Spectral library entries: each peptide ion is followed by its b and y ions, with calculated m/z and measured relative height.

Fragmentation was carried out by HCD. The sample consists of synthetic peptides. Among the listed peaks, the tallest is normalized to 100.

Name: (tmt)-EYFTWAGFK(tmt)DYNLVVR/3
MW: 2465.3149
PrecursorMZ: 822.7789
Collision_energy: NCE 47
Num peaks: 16
175.119 70 y(1)
274.187 10 y(2)
359.213 100 b(1)
373.256 8 y(3)
486.340 10 y(4)
522.276 58 b(2)
600.383 4 y(5)
669.345 33 b(3)
763.446 42 y(6)
770.392 31 b(4)
852.445 4 b(10) 2+
878.473 6 y(7)
956.472 7 b(5)
990.998 2 b(12) 2+
1027.509 6 b(6)
1084.530 4 b(7)

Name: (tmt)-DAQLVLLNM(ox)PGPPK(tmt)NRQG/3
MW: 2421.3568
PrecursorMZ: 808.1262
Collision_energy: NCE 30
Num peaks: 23
345.197 41 b(1)
360.199 3 y(3)
416.234 17 b(2)
474.242 7 y(4)
513.306 28 y(7) 2+
541.817 3 y(8) 2+
544.293 41 b(3)
590.343 100 y(9) 2+
657.377 62 b(4)
663.861 7 y(10) 2+
720.883 7 y(11) 2+
756.445 83 b(5)
777.425 7 y(12) 2+
833.967 7 y(13) 2+
869.529 52 b(6)
883.501 3 y(14) 2+
928.553 7 y(6)
982.613 17 b(7)
1025.605 17 y(7)
1039.591 3 y(17) 2+
1082.627 7 y(8)
1096.656 14 b(8)
1179.680 45 y(9)

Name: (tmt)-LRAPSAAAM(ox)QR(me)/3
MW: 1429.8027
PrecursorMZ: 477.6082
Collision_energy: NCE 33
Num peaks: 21
189.135 76 y(1)
250.181 65 b(2) 2+
268.136 6 y(4) 2+
285.700 43 b(3) 2+
303.655 6 y(5) 2+
317.193 25 y(2)
334.226 5 b(4) 2+
339.174 6 y(6) 2+
377.742 26 b(5) 2+
413.261 71 b(6) 2+
431.216 10 y(8) 2+
448.779 44 b(7) 2+
464.229 12 y(3)
484.298 100 b(8) 2+
535.266 34 y(4)
557.816 56 b(9) 2+
621.845 34 b(10) 2+
677.340 21 y(6)
764.372 15 y(7)
861.425 15 y(8)
896.552 6 b(7)

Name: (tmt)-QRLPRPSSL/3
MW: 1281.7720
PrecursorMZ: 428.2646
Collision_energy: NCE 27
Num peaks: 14
132.102 49 y(1)
219.134 31 y(2)
257.669 100 b(2) 2+
314.211 24 b(3) 2+
328.690 6 y(6) 2+
358.229 10 b(1)
385.232 8 y(7) 2+
403.219 24 y(4)
440.788 29 b(5) 2+
532.830 6 b(7) 2+
559.320 24 y(5)
576.346 10 b(8) 2+
656.373 67 y(6)
769.457 37 y(7)